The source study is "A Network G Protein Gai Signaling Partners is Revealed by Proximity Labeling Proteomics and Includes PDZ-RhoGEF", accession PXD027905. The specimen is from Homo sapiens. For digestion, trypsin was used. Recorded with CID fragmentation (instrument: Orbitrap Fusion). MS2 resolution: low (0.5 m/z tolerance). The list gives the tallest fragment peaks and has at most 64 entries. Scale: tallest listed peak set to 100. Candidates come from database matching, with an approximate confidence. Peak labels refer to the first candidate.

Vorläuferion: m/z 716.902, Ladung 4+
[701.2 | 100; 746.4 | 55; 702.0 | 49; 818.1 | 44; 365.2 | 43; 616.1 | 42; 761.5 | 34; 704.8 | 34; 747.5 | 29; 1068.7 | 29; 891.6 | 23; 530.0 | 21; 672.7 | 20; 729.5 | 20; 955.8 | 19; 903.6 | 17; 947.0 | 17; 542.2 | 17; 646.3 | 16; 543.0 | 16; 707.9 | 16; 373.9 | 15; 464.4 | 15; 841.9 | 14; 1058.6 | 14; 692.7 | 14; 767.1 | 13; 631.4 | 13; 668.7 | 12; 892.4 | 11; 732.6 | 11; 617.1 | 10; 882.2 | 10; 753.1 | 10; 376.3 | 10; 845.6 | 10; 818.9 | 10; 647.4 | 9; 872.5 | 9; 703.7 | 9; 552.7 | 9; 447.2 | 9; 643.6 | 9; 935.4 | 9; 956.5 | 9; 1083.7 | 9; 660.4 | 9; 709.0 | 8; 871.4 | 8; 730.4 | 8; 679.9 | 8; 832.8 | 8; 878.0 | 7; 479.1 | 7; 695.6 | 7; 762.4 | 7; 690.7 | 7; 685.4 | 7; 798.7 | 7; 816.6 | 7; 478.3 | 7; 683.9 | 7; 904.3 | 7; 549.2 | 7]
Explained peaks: y5 (549.2); y6 (646.3); y11(2+) (704.8); y12(2+) (761.5); y13(2+) (818.1); y14(2+) (891.6); y17(2+) (1068.7); b4(2+) (365.2); b6(2+) (478.3); b7 (1083.7); b8(2+) (616.1); b9(2+) (672.7); b12(2+) (816.6); y11-18(2+) (695.6); b4 or b10(2+) (729.5); y15(2+) or b6 (955.8)
Ranking: {"(tmt)-RVEDLLQFINSSETK(tmt)PVSSTR": "98%"}
PTMs: a TMT 6/10/11-plex tag on the N-terminus and a TMT 6/10/11-plex tag on K15 | Molecular formula: C119[13C]8H212N32[15N]2O40 | Calculated monoisotopic mass: 2863.5809 Da | Cleavages seen: 9 of 20 | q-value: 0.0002 | Taxon: Homo sapiens